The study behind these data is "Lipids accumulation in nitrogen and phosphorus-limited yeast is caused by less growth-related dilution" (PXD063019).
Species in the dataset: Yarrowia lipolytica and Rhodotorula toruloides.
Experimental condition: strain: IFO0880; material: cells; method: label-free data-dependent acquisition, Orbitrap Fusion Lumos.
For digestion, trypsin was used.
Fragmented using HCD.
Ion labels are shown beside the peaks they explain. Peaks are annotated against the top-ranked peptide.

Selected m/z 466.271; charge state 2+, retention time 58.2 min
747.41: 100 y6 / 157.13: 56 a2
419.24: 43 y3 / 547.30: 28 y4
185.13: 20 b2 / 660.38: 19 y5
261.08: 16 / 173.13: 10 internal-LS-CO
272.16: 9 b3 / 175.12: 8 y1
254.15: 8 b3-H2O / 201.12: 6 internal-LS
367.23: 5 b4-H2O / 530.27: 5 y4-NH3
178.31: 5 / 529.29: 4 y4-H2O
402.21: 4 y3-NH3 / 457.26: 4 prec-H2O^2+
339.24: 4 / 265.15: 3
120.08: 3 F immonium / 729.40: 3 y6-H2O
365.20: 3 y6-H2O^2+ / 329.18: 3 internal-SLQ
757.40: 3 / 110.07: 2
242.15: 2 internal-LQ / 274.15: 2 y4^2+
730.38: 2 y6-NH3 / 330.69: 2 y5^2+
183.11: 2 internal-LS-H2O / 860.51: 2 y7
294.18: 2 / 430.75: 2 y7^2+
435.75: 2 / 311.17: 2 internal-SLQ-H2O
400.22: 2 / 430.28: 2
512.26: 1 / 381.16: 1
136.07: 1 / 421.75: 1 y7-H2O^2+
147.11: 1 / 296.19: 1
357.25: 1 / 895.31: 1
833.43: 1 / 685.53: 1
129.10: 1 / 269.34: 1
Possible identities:
1. ALSLQPFR (99%)
Mods: none
Cleavages seen: 6 of 7
Neutral mass: 930.527 Da
Order not fixed by the main ion series: P6-F7